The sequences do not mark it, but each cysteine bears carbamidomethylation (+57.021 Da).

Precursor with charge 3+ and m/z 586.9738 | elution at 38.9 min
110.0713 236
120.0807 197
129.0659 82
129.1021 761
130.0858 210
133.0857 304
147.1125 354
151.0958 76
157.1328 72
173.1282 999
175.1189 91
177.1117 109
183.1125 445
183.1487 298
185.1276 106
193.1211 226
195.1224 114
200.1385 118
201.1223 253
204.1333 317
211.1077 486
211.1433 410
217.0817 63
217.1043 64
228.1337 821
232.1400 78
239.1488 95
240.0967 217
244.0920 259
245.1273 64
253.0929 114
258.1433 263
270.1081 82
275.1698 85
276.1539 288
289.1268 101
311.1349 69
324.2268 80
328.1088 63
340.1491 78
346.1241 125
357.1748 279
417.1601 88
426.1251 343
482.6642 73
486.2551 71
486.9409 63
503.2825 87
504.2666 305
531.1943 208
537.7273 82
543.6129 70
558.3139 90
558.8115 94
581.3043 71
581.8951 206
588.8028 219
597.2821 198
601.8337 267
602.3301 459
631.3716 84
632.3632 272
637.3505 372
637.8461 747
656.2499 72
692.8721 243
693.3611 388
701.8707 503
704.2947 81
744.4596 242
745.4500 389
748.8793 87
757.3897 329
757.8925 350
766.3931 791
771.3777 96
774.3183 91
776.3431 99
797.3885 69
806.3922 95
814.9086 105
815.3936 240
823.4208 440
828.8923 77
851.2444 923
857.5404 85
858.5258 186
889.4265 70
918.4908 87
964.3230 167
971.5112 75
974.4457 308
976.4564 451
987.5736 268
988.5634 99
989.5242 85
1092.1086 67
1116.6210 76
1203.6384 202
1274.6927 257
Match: LNEQASEEILKVEQ(+0.98)K
Est. probability: 99%
Competing matches: none in contention
Modified residues: deamidation on Q14; Theoretical neutral mass: 1757.9047 Da; Mass error: -2.9 ppm; Organism: Homo sapiens; Order not shown by the fragments: V12-E13
Marked peaks:
129.1021 y1-H2O
130.0858 y1-NH3
147.1125 y1
200.1385 a2
211.1077 b2-NH3
217.0817 SE internal
228.1337 b2
244.0920 NE internal
258.1433 y2-H2O
276.1539 y2
340.1491 b3-NH3
346.1241 SEE internal
357.1748 b3
417.1601 ASEE internal
486.2551 y4-H2O
504.2666 y4
558.8115 y9 2+
581.3043 precursor-NH3 3+
602.3301 y10 2+
632.3632 y5
637.8461 y11 2+
692.8721 y12-H2O 2+
693.3611 y12-NH3 2+
701.8707 y12 2+
745.4500 y6
757.3897 y13-H2O 2+
757.8925 y13-NH3 2+
766.3931 y13 2+
814.9086 y14-NH3 2+
823.4208 y14 2+
858.5258 y7
987.5736 y8
1116.6210 y9
1203.6384 y10
1274.6927 y11

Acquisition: The origin of the sample is Homo sapiens. The sample was digested using trypsin. The peptide ions were fragmented by HCD.